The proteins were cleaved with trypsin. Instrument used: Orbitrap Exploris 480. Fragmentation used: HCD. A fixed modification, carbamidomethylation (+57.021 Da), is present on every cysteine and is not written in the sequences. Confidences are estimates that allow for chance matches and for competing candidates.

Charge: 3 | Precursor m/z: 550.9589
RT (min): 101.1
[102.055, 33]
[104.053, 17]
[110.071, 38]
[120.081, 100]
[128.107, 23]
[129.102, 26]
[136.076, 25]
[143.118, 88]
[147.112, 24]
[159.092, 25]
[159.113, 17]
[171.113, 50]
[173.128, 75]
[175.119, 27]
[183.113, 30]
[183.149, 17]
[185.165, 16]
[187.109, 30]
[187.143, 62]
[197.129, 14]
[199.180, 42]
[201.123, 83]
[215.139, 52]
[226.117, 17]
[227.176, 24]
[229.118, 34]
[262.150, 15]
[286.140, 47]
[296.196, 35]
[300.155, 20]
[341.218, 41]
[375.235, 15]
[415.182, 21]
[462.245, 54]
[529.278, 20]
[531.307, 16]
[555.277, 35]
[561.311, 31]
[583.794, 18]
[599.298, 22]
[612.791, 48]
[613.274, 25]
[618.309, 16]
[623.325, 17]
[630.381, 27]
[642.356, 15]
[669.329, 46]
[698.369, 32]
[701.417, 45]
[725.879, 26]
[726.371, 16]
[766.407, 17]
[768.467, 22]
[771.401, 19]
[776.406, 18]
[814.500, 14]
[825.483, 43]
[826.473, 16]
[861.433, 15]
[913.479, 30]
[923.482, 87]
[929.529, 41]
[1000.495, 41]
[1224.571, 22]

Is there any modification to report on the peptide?
No reportable modification.

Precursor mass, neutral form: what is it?
Subtract 1.00728 from the m/z and multiply the result by 3: 1649.855 Da.

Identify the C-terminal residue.
It is arginine (R).

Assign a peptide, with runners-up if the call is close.
VTILDADPQHWISR
Confidence: 0.99

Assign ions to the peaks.
923.48 y7, 201.12 b2, 173.13 a2, 462.25 y7++, 612.79 y10++, 669.33 y11++, 110.07 Imm-H, 555.28 y9++, 296.20 b3-H2O, 698.37 y5, 561.31 y4, 183.11 b2-H2O, 175.12 y1, 725.88 y12++, 159.09 Imm-W, 1224.57 y10, 415.18 int(LDAD), 300.16 int(LDA), 776.41 y13++, 375.24 y3, 262.15 y2

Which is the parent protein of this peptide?
Partition-related protein (parA2, Q1MDZ7, Rhizobium johnstonii), residues 33 to 46; it is shared, with other genes numbering 15.

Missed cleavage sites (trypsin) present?
No site was missed.